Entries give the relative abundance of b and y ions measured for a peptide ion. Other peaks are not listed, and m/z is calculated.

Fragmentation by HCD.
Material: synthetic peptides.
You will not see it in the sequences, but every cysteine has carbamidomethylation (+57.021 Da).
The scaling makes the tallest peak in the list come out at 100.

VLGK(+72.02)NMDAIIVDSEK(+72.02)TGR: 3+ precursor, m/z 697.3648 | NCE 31
175.119: 79 [y1],
213.160: 51 [b2],
232.140: 26 [y2],
267.156: 6 [y4 2+],
270.181: 3 [b3],
333.188: 23 [y3],
375.193: 12 [y6 2+],
451.226: 17 [b8 2+],
470.297: 6 [b4],
482.241: 9 [y8 2+],
507.768: 13 [b9 2+],
533.304: 9 [y4],
538.783: 3 [y9 2+],
564.310: 3 [b10 2+],
662.347: 18 [y5],
688.357: 4 [y12 2+],
714.874: 10 [b13 2+],
715.381: 13 [b6],
749.379: 34 [y6],
830.408: 1 [b7],
864.406: 100 [y7],
901.445: 32 [b8],
939.467: 4 [y16 2+],
963.474: 73 [y8],
1014.529: 31 [b9],
1076.558: 16 [y9],
1127.613: 9 [b10],
1189.642: 1 [y10],
1428.740: 5 [b13]

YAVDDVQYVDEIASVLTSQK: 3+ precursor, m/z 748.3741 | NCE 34
147.113: 13 [y1],
181.605: 20 [y3 2+],
235.108: 29 [b2],
275.171: 9 [y2],
334.176: 10 [b3],
362.203: 38 [y3],
449.203: 10 [b4],
463.251: 55 [y4],
564.230: 27 [b5],
576.335: 59 [y5],
663.298: 19 [b6],
675.404: 22 [y6],
762.436: 65 [y7],
791.357: 44 [b7],
833.473: 100 [y8],
946.557: 18 [y9],
954.420: 31 [b8],
1053.489: 11 [b9],
1075.599: 9 [y10],
1168.516: 11 [b10],
1190.626: 34 [y11],
1289.695: 6 [y12],
1297.558: 22 [b11]

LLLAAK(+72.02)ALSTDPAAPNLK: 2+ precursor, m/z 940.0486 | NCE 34
147.113: 10 [y1],
227.175: 37 [b2],
260.197: 9 [y2],
340.259: 14 [b3],
374.240: 5 [y3],
411.297: 8 [b4],
471.293: 100 [y4],
482.334: 9 [b5],
542.330: 18 [y5],
613.367: 2 [y6],
682.450: 10 [b6],
710.420: 86 [y7],
753.487: 13 [b7],
825.446: 10 [y8],
866.571: 3 [b8],
926.494: 10 [y9],
1013.526: 27 [y10],
1126.610: 25 [y11],
1197.647: 27 [y12],
1397.763: 10 [y13],
1468.801: 11 [y14],
1539.838: 5 [y15]

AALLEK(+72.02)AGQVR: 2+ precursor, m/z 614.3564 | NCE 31
143.081: 18 [b2],
175.119: 97 [y1],
256.166: 75 [b3],
274.187: 18 [y2],
369.250: 7 [b4],
430.235: 42 [y7 2+],
459.267: 77 [y4],
486.777: 12 [y8 2+],
498.292: 11 [b5],
530.305: 100 [y5],
730.421: 37 [y6],
769.445: 17 [b7],
859.463: 82 [y7],
972.547: 63 [y8],
1053.594: 6 [b10],
1085.631: 7 [y9]

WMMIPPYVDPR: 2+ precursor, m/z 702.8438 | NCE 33
175.119: 14 [y1],
272.172: 100 [y2],
318.127: 49 [b2],
422.222: 1 [y7 2+],
449.168: 15 [b3],
746.383: 2 [y6],
843.436: 47 [y7],
956.520: 5 [y8],
1087.560: 9 [y9],
1218.601: 1 [y10],
1230.569: 1 [b10]

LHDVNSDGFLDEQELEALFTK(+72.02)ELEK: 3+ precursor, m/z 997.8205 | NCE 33
147.113: 78 [y1],
251.150: 45 [b2],
276.155: 36 [y2],
366.177: 35 [b3],
389.239: 46 [y3],
518.282: 35 [y4],
718.398: 39 [y5],
781.348: 30 [b7],
819.446: 85 [y6],
838.369: 43 [b8],
966.514: 100 [y7],
985.437: 87 [b9],
1079.598: 47 [y8],
1098.521: 47 [b10],
1150.635: 32 [y9],
1279.678: 60 [y10],
1342.591: 34 [b12]

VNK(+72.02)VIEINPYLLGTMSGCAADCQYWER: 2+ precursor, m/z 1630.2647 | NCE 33
175.119: 13 [y1],
214.119: 4 [b2],
304.162: 4 [y2],
414.235: 100 [b3],
490.241: 9 [y3],
513.303: 19 [b4],
626.387: 10 [b5],
653.304: 6 [y4],
755.430: 13 [b6],
781.363: 5 [y5],
868.514: 5 [b7],
982.557: 4 [b8]

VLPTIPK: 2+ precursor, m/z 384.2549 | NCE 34
147.113: 13 [y1],
213.160: 10 [b2],
244.166: 100 [y2],
278.179: 15 [y5 2+],
357.250: 8 [y3],
458.297: 7 [y4],
555.350: 23 [y5],
668.434: 2 [y6]

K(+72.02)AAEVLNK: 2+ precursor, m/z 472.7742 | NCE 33
147.113: 56 [y1],
261.156: 74 [y2],
272.160: 52 [b2],
343.198: 77 [b3],
374.240: 42 [y3],
472.240: 28 [b4],
473.308: 21 [y4],
571.309: 22 [b5],
602.351: 15 [y5],
673.388: 100 [y6],
744.425: 61 [y7]

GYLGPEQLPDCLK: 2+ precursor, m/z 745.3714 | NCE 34
147.113: 6 [y1],
221.092: 28 [b2],
260.197: 3 [y2],
334.176: 7 [b3],
391.198: 3 [b4],
420.228: 12 [y3],
535.254: 5 [y4],
550.276: 17 [y9 2+],
578.787: 4 [y10 2+],
632.307: 100 [y5],
635.329: 2 [y11 2+],
716.861: 1 [y12 2+],
745.391: 33 [y6],
858.436: 1 [b8],
873.450: 13 [y7],
1002.492: 12 [y8],
1099.545: 23 [y9],
1156.567: 38 [y10],
1269.651: 4 [y11]

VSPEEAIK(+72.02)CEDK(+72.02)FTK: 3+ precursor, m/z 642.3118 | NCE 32
147.113: 100 [y1],
187.108: 29 [b2],
248.160: 14 [y2],
284.160: 6 [b3],
298.176: 27 [y4 2+],
395.229: 8 [y3],
413.203: 11 [b4],
463.745: 6 [b8 2+],
595.345: 15 [y4],
613.283: 14 [b6],
710.372: 19 [y5],
726.367: 17 [b7],
765.853: 5 [b12 2+],
839.415: 25 [y6],
869.914: 1 [y13 2+],
913.430: 1 [y14 2+],
926.483: 2 [b8]

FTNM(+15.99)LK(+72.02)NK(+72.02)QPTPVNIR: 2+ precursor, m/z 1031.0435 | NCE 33
175.119: 18 [y1],
249.123: 2 [b2],
288.203: 7 [y2],
363.166: 9 [b3],
402.246: 14 [y3],
501.314: 2 [y4],
510.202: 10 [b4],
598.367: 42 [y5],
623.286: 4 [b5],
699.415: 7 [y6],
796.468: 100 [y7],
823.402: 4 [b6],
887.446: 2 [b14 2+],
924.526: 31 [y8],
937.445: 2 [b7],
1124.642: 19 [y9],
1137.561: 4 [b8],
1238.685: 37 [y10],
1438.801: 25 [y11],
1551.885: 7 [y12]